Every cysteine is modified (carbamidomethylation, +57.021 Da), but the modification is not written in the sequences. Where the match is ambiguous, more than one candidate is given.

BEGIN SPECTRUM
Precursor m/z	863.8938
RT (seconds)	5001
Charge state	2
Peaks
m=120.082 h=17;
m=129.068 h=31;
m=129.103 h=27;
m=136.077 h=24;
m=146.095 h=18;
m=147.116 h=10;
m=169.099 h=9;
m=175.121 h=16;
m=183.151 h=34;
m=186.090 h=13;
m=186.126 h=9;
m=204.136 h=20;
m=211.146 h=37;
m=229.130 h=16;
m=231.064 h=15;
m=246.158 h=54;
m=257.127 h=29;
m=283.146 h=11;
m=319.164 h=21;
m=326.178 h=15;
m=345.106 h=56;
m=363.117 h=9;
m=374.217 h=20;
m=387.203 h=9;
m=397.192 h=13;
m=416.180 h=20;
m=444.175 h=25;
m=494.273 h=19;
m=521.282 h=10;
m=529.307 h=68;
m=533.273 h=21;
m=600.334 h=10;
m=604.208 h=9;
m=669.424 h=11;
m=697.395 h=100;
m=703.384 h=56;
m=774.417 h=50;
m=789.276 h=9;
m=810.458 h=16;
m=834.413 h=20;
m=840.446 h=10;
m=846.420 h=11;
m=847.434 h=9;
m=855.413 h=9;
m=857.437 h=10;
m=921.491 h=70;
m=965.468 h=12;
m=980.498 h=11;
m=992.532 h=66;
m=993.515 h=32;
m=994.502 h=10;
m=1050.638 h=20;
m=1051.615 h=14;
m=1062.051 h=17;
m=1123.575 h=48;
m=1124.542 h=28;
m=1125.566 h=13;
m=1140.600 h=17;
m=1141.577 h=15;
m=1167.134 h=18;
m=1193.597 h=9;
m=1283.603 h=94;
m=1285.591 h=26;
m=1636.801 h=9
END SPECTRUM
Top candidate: DDNVCMAFAGLTADAR (confidence 99%)
Chemical formula: C70H111N21O26S2
Monoisotopic mass: 1725.7451 Da
Error: +16.2 ppm
Intensity explained: 42%
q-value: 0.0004
From protein: Proteasome subunit alpha type-7 (PSMA7, O14818)
Residues: 66-81
Precursor neutral mass: 1725.773 Da
Cleavage: one end was not made by the enzyme
Residues the ladder does not order: G10-L11, T12-D14
Annotated peaks:
  1283.603 y12
  921.491 y9
  992.532 y10
  703.384 y7
  345.106 b3
  246.158 y2
  774.417 y8
  1123.575 y11
  444.175 b4
  533.273 y5
  416.180 a4
  120.082 imm. F
  175.121 y1
  229.130 y2-NH3
  231.064 b2
  363.117 int. CMA
  789.276 b7-NH3
  604.208 b5

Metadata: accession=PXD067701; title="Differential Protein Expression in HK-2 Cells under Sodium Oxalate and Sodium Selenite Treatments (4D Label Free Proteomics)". Sample: Homo sapiens. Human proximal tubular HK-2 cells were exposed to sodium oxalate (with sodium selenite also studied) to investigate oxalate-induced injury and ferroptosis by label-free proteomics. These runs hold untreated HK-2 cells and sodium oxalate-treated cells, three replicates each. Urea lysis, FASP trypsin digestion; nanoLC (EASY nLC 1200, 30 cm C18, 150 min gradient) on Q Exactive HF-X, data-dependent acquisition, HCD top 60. Conditions of this sample: strain: HK-2; material: cells; treatment: sodium oxalate. Enzyme: trypsin. For these spectra the fragmentation method was HCD.